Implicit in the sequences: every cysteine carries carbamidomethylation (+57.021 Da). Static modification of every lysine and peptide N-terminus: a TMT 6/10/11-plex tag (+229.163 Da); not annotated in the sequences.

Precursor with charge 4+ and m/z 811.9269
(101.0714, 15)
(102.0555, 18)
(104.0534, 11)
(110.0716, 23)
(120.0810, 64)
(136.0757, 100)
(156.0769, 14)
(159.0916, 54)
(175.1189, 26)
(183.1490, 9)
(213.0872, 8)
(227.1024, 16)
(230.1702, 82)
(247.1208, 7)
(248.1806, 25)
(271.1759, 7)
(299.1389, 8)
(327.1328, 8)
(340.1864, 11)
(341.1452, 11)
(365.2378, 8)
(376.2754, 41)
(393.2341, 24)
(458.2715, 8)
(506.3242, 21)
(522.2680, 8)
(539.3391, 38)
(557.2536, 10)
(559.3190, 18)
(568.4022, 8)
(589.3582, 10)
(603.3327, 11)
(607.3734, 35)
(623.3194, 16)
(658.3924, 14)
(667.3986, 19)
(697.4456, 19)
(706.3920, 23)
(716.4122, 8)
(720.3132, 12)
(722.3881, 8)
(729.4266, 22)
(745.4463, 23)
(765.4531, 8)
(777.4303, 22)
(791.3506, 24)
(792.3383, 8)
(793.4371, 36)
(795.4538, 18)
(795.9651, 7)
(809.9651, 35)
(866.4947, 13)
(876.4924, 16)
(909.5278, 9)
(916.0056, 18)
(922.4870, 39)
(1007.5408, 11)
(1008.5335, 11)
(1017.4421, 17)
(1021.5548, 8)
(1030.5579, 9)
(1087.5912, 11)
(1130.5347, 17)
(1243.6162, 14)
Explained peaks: 136.0757 [imm(Y)] | 230.1702 [cleaved tag] | 120.0810 [imm(F)] | 159.0916 [imm(W)] | 922.4870 [b5] | 793.4371 [b4] | 809.9651 [b9++] | 175.1189 [y1] | 393.2341 [b1] | 745.4463 [b8++] | 729.4266 [y7-CH4SO] | 506.3242 [b2] | 697.4456 [int EPLK] | 559.3190 [y5-CH4SO] | 916.0056 [b11++] | 102.0555 [imm(E)] | 623.3194 [y5] | 876.4924 [y8-CH4SO] | 227.1024 [int EP] | 101.0714 [imm(Q)] | 658.3924 [y6-CH4SO] | 104.0534 [imm(M)] | 340.1864 [int EPL] | 341.1452 [int PDQ] | 1007.5408 [y9-CH4SO] | 1087.5912 [b14++] | 589.3582 [b3-H2O] | 909.5278 [int PLKEPD] | 1030.5579 [b13++] | 213.0872 [int PD] | 568.4022 [int PLK] | 522.2680 [y4] | 365.2378 [a1] | 765.4531 [a4] | 1021.5548 [b13-H2O++] | 722.3881 [y6] | 458.2715 [y4-CH4SO] | 271.1759 [y2-NH3]
Best match: YLTWEPLKEPDQTNMFAVTSM[Oxidation]LR
Reliability: low
Alternatives: YLTWEPLKEPDQTNM[Oxidation]FAVTSMLR (very low)

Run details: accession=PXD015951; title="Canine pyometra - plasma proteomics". The sample analysed here came from Canis lupus familiaris. Recorded for this sample: material: blood plasma. The protease used was trypsin. The spectra were recorded on Q Exactive Plus.